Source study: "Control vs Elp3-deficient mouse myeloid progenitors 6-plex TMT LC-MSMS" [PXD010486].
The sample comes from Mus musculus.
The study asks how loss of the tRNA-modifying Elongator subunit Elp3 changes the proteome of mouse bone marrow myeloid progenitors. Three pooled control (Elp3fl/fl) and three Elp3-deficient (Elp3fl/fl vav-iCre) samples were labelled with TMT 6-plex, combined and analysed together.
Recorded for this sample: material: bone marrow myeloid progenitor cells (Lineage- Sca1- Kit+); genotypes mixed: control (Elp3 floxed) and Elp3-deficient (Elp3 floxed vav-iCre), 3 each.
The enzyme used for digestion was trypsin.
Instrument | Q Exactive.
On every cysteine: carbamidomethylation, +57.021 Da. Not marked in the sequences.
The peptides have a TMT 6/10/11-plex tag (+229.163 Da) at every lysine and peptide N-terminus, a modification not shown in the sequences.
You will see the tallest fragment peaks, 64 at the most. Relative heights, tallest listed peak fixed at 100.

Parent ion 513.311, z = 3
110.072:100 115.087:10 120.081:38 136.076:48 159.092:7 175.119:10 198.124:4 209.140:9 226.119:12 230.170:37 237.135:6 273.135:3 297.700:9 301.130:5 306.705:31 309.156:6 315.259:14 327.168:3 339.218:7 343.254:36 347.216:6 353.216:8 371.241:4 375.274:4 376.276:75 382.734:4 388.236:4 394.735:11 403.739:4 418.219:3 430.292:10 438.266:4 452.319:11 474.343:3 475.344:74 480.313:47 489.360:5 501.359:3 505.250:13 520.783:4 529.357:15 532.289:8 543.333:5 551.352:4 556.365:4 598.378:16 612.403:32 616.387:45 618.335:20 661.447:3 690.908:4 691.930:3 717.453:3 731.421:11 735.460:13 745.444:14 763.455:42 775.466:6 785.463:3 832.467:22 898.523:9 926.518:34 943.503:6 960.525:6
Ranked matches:
1. ISVSFYHVK | 0.99
Mods: only the fixed ones
Elemental formula: C68[13C]8H118N14[15N]2O17
Explained intensity: 70%
Cleavages seen: 7 of 8
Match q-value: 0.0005
Protein match: Eukaryotic translation initiation factor 3 subunit B (Eif3b, Q8JZQ9)
Protein's organism: Mus musculus
Neutral mass: 1536.911 Da
Order taken from the database: S2-V3
Matched peaks: 110.072: Imm-H, 120.081: Imm-F, 136.076: Imm-Y, 209.140: int HV-CO, 230.170: cleaved tag, 237.135: int HV, 273.135: int YH-CO, 301.130: int YH, 306.705: y3^2+, 315.259: a1, 343.254: b1, 376.276: y1, 388.236: y4^2+, 475.344: y2, 501.359: a3, 529.357: b3, 532.289: b7^2+, 598.378: b4-H2O, 612.403: y3, 616.387: b4, 735.460: a5, 745.444: b5-H2O, 763.455: b5, 775.466: y4, 898.523: a6, 926.518: b6
Looks chimeric with: IHPQTIISGWR (3+, m/z 512.97): 175.119: y1, 418.219: y3, 480.313: b2, 505.250: y4, 618.335: y5, 731.421: y6, 832.467: y7, 960.525: y8